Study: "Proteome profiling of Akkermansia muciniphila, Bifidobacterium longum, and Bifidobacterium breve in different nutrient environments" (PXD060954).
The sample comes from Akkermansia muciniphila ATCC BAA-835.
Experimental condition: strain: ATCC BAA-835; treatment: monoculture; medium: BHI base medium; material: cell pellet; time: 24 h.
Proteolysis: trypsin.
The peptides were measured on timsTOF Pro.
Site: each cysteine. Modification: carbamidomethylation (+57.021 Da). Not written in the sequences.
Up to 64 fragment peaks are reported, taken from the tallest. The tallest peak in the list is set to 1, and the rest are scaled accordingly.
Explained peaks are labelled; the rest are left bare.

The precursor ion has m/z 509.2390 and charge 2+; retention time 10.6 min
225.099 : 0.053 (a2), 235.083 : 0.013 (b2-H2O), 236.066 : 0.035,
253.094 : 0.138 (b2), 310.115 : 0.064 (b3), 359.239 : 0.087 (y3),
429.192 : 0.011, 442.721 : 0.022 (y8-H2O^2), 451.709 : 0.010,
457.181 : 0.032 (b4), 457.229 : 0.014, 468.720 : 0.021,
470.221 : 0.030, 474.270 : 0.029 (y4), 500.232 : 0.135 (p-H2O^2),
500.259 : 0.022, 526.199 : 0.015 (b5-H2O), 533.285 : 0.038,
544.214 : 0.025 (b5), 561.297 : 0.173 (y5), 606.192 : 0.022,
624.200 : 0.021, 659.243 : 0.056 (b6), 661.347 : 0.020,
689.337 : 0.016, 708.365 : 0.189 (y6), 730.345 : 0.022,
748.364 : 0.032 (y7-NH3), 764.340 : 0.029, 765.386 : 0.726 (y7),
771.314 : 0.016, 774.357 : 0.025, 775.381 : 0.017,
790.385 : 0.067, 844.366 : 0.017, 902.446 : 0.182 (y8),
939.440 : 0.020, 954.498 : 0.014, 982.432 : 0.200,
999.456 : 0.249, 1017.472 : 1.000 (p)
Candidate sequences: {"DHGFSDIAR": "almost certain"}
Modifications: none
Elemental formula: C43H64N14O15
Monoisotopic mass: 1016.4676 Da
Error: -4.0 ppm
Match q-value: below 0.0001
Protein match: Uncharacterized Fe-S center protein, putative ferredoxin (Amuc_1799, B2UN06)
Residues: 120-128
Order not shown by the fragments: I7-R9